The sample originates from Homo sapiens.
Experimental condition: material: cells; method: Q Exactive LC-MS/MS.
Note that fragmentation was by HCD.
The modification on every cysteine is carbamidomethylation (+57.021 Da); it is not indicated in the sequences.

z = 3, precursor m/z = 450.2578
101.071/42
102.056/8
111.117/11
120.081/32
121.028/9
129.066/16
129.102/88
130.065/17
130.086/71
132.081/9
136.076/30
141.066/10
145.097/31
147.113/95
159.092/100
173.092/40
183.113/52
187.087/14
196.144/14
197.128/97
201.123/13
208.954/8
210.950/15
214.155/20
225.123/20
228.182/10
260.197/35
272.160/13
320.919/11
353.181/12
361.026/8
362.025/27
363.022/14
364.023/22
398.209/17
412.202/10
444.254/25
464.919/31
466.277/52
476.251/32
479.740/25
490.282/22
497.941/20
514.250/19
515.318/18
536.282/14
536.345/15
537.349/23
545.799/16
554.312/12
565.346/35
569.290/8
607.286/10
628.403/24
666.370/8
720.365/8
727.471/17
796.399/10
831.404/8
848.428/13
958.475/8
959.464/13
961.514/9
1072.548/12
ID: QLQTRADYLIK (about even); or QLQTRADYLLK (about even)
Identified fragments, taking the likeliest candidate:
101.071 a1
129.102 y1-H2O
130.086 y1-NH3
136.076 imm Y
147.113 y1
214.155 a2
225.123 b2-NH3
260.197 y2
353.181 b3-NH3
398.209 b7-H2O++
444.254 p-H2O+++
479.740 b8-H2O++
490.282 y8++
536.282 b9-H2O++
536.345 y4
545.799 y9-NH3++
554.312 y9++
796.399 b7-NH3
958.475 b8-H2O
959.464 b8-NH3
1072.548 b9-NH3